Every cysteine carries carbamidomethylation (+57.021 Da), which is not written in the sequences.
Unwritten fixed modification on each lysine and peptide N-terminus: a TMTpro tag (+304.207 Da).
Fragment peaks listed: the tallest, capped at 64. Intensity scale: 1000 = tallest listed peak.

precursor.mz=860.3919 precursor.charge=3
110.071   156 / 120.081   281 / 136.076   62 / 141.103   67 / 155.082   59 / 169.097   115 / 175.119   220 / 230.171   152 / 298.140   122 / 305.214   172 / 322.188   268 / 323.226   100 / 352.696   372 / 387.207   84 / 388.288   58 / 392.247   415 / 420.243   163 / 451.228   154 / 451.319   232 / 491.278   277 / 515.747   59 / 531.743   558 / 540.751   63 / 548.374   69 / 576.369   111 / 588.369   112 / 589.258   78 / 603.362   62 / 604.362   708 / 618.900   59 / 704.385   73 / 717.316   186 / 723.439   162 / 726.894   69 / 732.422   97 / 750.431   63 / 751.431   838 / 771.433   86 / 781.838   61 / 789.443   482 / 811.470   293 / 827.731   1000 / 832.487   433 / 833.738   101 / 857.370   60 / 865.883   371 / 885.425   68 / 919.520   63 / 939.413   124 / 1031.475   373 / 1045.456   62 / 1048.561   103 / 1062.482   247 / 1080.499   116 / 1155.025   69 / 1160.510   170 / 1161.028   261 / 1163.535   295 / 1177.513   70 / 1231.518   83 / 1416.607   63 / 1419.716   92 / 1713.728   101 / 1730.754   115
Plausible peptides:
#1 DALFPAEGGAADCES[+79.9663]PREFR [confident, 99%]
Modified residues: phosphorylation on S15
Precursor error: +2.1 ppm
Matched intensity: 67%
Protein: WASP homolog-associated protein with actin, membranes and microtubules (WHAMM, Q8TF30)
Residues: 167-186
Neutral mass: 2578.154 Da
Order taken from the database: P5-A6, G8-D12, C13-S15, P16-R17
Peak assignments: immonium F (120.08); int. PA-CO (141.10); int. PA (169.10); y1 (175.12); int. PAE (298.14); cleaved tag (305.21); y2 (322.19); y5²⁺ (352.70); y6-H3PO4²⁺ (387.21); a1 (392.25); b1 (420.24); y3 (451.23); b2 (491.28); y8-H3PO4²⁺ (531.74); a3 (576.37); y9-H3PO4²⁺ (589.26); b3 (604.36); y5 (704.39); y13-H3PO4²⁺ (717.32); a4 (723.44); b4 (751.43); y14-H3PO4²⁺ (781.84); p-H3PO4³⁺ (827.73); y16-H3PO4²⁺ (865.88); b6 (919.52); y17-H3PO4²⁺ (939.41); y19-H3PO4²⁺ (1031.48); b7 (1048.56); y8-H3PO4 (1062.48); b18-H3PO4²⁺ (1080.50); y9-H3PO4 (1177.51); b12 (1419.72); y16-H3PO4 (1730.75)

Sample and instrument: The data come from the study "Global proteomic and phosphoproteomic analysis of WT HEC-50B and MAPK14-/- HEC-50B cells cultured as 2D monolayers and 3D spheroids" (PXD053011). In terms of species, the sample is from Homo sapiens. Recorded for this sample: strain: HEC-50B; material: cells; time: 12 days culture; extract: phosphopeptides (Fe-NTA enrichment); mixed conditions: wild type and MAPK14 knockout, 2D monolayer and 3D spheroid; fraction: 2. Digestion was done with trypsin. Fragmentation was carried out by HCD, with Orbitrap Exploris 480 as the instrument.